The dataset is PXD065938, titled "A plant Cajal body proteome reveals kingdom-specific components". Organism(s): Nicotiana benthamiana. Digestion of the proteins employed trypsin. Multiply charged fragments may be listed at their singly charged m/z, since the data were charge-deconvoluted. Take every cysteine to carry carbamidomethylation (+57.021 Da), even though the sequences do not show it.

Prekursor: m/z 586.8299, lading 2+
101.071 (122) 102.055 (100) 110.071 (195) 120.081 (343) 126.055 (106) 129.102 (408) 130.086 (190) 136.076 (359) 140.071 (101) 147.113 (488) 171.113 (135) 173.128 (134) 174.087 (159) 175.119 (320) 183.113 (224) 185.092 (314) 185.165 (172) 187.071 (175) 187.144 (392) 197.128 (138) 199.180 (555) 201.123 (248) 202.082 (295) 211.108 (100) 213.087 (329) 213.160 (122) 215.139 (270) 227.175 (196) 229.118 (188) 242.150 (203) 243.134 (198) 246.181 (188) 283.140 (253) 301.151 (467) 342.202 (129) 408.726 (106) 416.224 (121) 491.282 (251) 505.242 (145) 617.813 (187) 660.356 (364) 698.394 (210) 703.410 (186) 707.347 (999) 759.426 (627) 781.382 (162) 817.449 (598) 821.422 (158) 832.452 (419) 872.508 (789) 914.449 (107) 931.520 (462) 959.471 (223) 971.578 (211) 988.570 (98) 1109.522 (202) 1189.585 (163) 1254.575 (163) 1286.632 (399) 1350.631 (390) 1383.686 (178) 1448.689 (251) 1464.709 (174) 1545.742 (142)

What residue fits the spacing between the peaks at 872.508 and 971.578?
The difference is 99.070, which corresponds to valine (V), residue mass 99.068.

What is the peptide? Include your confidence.
NSVLVADVEVK
Confidence in the match: almost certain

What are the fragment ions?
ion	m/z
immonium E	102.055
y1-H2O	129.102
y1-NH3	130.086
y1	147.113
a2	174.087
b2	202.082
y2	246.181
b3-H2O	283.140
b3	301.151
y6	660.356
y7	759.426
y8	872.508
y9	971.578

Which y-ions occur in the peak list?
y1, y2, y6, y7, y8 and y9.

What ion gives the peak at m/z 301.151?
Peak m/z 301.151 -> b3: the first 3 residues (NSV), charge 1+.

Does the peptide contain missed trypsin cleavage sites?
The peptide contains none.